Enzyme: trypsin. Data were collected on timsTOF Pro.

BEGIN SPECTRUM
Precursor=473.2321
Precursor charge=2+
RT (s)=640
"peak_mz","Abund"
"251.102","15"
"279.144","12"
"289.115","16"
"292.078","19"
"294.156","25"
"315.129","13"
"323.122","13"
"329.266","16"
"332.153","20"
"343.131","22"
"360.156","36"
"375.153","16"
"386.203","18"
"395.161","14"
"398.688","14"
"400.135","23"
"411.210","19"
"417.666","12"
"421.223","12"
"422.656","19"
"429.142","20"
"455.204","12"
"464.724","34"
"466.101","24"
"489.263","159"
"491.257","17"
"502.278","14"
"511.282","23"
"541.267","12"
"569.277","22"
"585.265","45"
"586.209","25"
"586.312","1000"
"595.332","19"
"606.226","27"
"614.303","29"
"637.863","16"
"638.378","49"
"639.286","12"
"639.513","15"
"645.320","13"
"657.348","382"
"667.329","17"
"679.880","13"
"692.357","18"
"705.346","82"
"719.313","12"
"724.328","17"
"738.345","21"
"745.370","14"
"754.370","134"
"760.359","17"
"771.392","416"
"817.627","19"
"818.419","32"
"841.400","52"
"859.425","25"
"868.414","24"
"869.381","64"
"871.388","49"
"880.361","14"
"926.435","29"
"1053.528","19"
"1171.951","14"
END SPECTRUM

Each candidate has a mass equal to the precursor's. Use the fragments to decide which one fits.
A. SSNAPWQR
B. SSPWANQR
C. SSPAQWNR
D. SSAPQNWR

SSNAPWQR, listed as A. Matched b and y fragment ions: 7 for A, 2 for B, 2 for C and 3 for D.

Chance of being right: 0.95
Peak annotations:
mz,ion
289.115,b3
343.131,b4-NH3
360.156,b4
386.203,y6^2
464.724,p-NH3^2
489.263,y3
569.277,y4-NH3
586.312,y4
657.348,y5
754.370,y6-NH3
771.392,y6
841.400,y7-NH3